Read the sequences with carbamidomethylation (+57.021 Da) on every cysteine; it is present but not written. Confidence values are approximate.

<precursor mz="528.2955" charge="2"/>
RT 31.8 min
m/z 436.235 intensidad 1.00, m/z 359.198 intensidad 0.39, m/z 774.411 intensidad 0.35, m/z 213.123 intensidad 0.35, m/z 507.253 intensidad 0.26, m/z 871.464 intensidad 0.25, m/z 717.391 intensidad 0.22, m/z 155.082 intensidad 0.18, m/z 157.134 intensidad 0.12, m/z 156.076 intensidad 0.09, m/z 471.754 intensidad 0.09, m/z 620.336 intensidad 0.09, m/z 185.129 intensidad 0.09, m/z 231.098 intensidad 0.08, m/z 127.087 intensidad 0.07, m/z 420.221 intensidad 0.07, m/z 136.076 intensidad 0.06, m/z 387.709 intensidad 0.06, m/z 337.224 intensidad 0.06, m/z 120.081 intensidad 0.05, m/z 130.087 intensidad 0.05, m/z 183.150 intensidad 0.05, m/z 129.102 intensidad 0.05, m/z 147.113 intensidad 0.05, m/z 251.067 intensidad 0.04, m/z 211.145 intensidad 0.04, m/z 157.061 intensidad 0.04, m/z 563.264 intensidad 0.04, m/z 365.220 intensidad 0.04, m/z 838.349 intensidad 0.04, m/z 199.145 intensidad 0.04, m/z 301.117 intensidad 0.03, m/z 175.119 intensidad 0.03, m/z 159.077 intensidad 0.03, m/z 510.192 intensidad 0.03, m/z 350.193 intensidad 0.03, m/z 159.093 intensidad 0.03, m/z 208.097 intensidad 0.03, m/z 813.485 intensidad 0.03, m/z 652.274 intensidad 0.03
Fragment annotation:
175.119 y1 +R
420.221 y4 +TSG
507.253 y5 +S
620.336 y6 +L
717.391 y7 +P
359.198 y7++
774.411 y8 +G
387.709 y8++
871.464 y9 +P
436.235 y9++
471.754 y10++ +A
185.129 b2 +IA
350.193 y7-H2O++
157.134 a2
127.087 int(PG-CO)
155.082 int(PG)
183.150 int(PL-CO)
211.145 int(PL)
365.220 int(PGPL)
Peptide matches:
1) IAPGPLSTSGR [0.99]
Precursor mass error: -0.6 ppm; Cleavages seen: 8 of 10; Specificity: one end was not made by the enzyme; Order not shown by the fragments: T8-G10

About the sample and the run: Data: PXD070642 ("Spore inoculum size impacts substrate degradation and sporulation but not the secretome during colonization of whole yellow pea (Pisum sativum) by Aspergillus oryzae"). The study covers Lathyrus oleraceus and Aspergillus oryzae RIB40. Sample conditions: material: aqueous extract of colonized pea; time: 7 days; medium: whole yellow pea (solid-state fermentation). Proteins were subjected to digestion with trypsin. Data were collected on Orbitrap Exploris 480.